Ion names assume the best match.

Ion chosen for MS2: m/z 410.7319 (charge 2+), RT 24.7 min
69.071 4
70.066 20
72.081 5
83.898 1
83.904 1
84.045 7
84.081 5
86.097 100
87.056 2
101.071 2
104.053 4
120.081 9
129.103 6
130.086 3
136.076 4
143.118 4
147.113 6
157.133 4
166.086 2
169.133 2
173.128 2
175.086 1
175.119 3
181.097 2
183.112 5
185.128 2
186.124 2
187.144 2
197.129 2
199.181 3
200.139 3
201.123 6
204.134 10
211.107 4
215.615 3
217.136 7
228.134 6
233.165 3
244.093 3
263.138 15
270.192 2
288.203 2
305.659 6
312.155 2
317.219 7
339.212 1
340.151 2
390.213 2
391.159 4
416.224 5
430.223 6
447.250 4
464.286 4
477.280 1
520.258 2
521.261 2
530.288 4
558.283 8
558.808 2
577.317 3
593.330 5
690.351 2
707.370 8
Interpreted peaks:
mz,ion
84.045,immonium E-H2O
84.081,immonium K-NH3
86.097,immonium L/I
87.056,immonium N
120.081,immonium F
129.103,y(1)-H2O
130.086,y(1)-NH3
147.113,y(1)
186.124,y(2)-H2O
200.139,a(2)
204.134,y(2)
211.107,b(2)-NH3
228.134,b(2)
244.093,internal NE
317.219,y(3)
340.151,b(3)-NH3
391.159,internal NEF
464.286,y(4)
593.330,y(5)
690.351,y(6)-NH3
707.370,y(6)
Peptide: INEFLGK
Confidence: 99%
Next best: n/a
Chemical formula: C38H61N9O11
Monoisotopic mass: 819.4491 Da
Explained intensity: 55%
Bonds covered: 6 of 6
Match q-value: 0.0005
Order taken from the database: none

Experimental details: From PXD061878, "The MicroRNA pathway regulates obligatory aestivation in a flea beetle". The sample was obtained from Psylliodes chrysocephalus. Sample details: material: whole body, adult females (pool of 4). Digested with trypsin. Data were collected with HCD fragmentation on Q Exactive.